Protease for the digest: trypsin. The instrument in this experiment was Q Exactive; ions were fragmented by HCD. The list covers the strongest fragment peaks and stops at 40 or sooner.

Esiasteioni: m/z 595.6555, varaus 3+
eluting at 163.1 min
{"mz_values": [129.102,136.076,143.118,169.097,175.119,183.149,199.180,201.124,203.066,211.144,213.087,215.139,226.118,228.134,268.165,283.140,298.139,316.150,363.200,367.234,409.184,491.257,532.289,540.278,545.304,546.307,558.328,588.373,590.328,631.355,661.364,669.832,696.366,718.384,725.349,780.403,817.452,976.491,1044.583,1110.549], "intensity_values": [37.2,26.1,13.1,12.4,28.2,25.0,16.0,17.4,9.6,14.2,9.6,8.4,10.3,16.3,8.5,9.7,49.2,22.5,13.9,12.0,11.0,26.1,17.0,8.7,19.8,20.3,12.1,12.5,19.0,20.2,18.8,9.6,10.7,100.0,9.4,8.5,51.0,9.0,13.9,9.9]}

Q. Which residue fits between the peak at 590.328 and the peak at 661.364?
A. Observed difference: 71.036. Matching residue: alanine (A). Residue mass: 71.037.

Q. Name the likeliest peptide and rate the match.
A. DSILSGPAGGIVGAVQTSR (99%)

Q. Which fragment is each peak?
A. int. PA = 169.097, y1 = 175.119, int. SI = 201.124, b2 = 203.066, int. GPA = 226.118, int. VQ = 228.134, int. GPAG = 283.140, b3-H2O = 298.139, b3 = 316.150, y3 = 363.200, y4 = 491.257, y5 = 590.328, y6 = 661.364, y7 = 718.384, y8 = 817.452, y11 = 1044.583

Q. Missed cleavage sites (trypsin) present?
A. No.